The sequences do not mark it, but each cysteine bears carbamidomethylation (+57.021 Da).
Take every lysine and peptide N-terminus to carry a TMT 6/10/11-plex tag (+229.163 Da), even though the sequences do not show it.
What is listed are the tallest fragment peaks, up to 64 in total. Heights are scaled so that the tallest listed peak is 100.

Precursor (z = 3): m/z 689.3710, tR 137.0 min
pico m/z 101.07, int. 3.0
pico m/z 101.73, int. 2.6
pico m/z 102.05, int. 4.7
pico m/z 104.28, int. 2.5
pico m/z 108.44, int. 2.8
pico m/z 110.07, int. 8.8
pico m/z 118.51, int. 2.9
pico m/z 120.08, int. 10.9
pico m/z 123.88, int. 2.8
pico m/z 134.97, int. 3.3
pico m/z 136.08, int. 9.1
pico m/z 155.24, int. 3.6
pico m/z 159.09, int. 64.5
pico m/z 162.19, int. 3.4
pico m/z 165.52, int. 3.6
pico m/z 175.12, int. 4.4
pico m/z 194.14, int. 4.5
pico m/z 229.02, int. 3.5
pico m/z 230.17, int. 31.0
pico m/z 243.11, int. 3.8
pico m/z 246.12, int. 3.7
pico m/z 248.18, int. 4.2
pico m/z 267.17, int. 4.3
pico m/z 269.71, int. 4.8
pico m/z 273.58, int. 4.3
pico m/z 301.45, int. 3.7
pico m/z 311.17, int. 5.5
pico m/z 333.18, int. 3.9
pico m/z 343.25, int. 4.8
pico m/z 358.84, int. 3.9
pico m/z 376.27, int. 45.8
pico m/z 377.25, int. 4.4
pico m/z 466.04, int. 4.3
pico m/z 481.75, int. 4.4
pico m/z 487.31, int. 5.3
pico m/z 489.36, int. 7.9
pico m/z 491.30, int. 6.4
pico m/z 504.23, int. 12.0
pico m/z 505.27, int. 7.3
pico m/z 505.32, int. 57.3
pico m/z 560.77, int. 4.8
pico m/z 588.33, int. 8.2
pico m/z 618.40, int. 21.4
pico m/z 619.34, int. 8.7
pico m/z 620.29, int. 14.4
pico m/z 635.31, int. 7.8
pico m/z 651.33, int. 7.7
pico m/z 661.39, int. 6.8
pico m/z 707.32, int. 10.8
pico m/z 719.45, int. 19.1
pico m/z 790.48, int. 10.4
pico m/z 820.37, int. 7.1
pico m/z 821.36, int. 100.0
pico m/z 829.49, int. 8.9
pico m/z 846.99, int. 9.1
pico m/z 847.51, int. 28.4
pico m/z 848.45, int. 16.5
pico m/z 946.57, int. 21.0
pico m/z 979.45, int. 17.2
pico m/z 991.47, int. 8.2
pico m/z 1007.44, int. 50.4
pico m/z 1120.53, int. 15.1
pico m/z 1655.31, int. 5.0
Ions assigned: 376.27 (y1 +K), 505.32 (y2 +E), 618.40 (y3 +L), 719.45 (y4 +T), 790.48 (y5 +A), 847.51 (y6 +G), 946.57 (y7 +V), 505.27 (b3 +GSM), 620.29 (b4 +D), 707.32 (b5 +S), 821.36 (b6 +N), 1007.44 (b7 +W), 1120.53 (b8 +I), 487.31 (y2-H2O), 829.49 (y6-H2O), 979.45 (a7), 102.05 (imm. E), 159.09 (imm. W), 230.17 (intact tag)
ID: GSMDSNWIVGATLEK (very strong)
Modified residues: only the fixed ones | Formula: C85[13C]8H150N20[15N]2O28S | Calculated mass: 2065.0920 Da | Explained intensity: 68% | Residues the ladder does not order: G1-M3

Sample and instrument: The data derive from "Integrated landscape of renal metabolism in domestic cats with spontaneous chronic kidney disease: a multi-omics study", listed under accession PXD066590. The analysed material came from Felis catus. Tissue bead-beaten in RIPA, spiked with beta-lactoglobulin, reduced, alkylated, acetone precipitated, trypsin/Lys-C digested, TMT 6-plex labelled, pooled, RP and SCX cleaned; nanoLC-MS/MS on Orbitrap Fusion Lumos, three injections per TMT set. The sample: material: kidney cortex. Peptides were produced with trypsin as the protease. Data acquired on Orbitrap Fusion Lumos.